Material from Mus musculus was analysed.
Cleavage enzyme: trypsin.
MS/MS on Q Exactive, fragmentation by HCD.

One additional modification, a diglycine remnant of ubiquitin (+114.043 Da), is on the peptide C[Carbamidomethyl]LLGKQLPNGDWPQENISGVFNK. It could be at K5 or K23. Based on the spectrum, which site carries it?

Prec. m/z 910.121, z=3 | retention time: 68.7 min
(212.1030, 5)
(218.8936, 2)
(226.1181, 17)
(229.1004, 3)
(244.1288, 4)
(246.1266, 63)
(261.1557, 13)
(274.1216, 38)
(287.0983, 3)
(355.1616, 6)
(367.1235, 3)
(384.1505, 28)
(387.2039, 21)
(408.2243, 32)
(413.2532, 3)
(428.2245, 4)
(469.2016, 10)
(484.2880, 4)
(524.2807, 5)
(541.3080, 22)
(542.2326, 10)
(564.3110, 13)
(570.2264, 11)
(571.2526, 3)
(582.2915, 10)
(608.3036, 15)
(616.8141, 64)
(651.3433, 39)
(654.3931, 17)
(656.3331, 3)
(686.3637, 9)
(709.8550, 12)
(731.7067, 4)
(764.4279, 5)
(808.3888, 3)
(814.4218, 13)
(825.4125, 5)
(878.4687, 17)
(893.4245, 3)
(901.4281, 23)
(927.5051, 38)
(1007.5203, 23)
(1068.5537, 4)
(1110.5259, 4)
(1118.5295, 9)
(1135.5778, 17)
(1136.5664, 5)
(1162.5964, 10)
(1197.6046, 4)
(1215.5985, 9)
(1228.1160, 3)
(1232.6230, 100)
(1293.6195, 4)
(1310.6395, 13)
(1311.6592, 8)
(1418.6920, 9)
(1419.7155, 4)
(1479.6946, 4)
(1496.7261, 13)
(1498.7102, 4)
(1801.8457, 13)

Supporting ion data: y11++ at 616.8141, y6+ at 651.3433 and y11+ at 1232.6230. Fit: K5, not K23. K5 is the site: C[Carbamidomethyl]LLGK[GG]QLPNGDWPQENISGVFNK.

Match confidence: very strong
Fragment annotation: 1232.62 is y11+, 616.81 is y11++, 246.13 is a2+, 651.34 is y6+, 274.12 is b2+, 927.51 is b7+, 408.22 is y3+, 384.15 is PNGD internal, 901.43 is y16++, 1007.52 is y9+, 541.31 is LGK[GG]Q internal, 387.20 is b3+, 226.12 is PQ internal, 878.47 is y8+, 1135.58 is y10+, 608.30 is y11-NH3++, 261.16 is y2+, 1310.64 is b11+, 564.31 is y5+, 814.42 is b6+, 1496.73 is b12+, 1801.85 is y16+, 709.86 is y12++, 570.23 is PNGDW internal, 469.20 is PQEN internal, 686.36 is b5+, 1418.69 is y12+, 1215.60 is y11-NH3+, 355.16 is PQE internal, 764.43 is y7+, 212.10 is PN internal, 1293.62 is b11-NH3+, 1479.69 is b12-NH3+, 428.22 is GK[GG]Q internal, 244.13 is y2-NH3+, 484.29 is K[GG]QL internal, 1228.12 is y21++, 287.10 is NGD internal